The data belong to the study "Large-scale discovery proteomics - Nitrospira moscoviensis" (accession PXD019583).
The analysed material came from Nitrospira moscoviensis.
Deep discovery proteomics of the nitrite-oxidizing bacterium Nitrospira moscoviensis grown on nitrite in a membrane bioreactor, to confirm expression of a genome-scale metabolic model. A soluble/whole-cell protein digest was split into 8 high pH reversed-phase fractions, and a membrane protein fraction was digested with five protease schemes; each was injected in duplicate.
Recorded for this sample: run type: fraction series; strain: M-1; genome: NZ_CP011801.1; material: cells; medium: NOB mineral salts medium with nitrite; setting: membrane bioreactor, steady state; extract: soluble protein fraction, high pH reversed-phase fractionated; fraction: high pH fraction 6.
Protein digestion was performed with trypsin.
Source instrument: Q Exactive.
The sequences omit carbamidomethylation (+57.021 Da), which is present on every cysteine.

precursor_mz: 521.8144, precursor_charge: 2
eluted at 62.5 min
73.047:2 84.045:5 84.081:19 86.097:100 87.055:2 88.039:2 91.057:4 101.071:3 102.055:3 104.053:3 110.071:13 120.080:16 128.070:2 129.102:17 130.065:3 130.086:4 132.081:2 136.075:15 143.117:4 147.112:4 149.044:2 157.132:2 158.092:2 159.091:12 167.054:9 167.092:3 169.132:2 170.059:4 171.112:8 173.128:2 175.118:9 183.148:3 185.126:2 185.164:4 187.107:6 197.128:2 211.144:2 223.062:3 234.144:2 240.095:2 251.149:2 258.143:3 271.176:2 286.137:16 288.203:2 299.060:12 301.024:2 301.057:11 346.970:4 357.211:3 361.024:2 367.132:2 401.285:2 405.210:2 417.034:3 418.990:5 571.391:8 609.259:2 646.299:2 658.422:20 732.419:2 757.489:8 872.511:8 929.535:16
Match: IGDVSGLLIR - 99%
Mods: none; Elemental formula: C46H83N13O14; Monoisotopic mass: 1041.6182 Da; Precursor error: -3.8 ppm; Share of listed intensity explained: 50%; Backbone bonds with an ion: 8 of 9; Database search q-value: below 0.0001; Protein match: histidine kinase (NITMOv2_1865, A0A0K2GBF4); Location: 43-52; Taxon: Nitrospira moscoviensis; Residues whose order the peaks leave open: G6-L7
Fragment ions: imm(L/I) = 86.097 | imm(D) = 88.039 | a2 = 143.117 | y1-NH3 = 158.092 | b2 = 171.112 | y1 = 175.118 | internal VS = 187.107 | a3 = 258.143 | y2-NH3 = 271.176 | b3 = 286.137 | y2 = 288.203 | internal VSGL = 357.211 | y3 = 401.285 | y5 = 571.391 | y6 = 658.422 | y7 = 757.489 | y8 = 872.511 | y9 = 929.535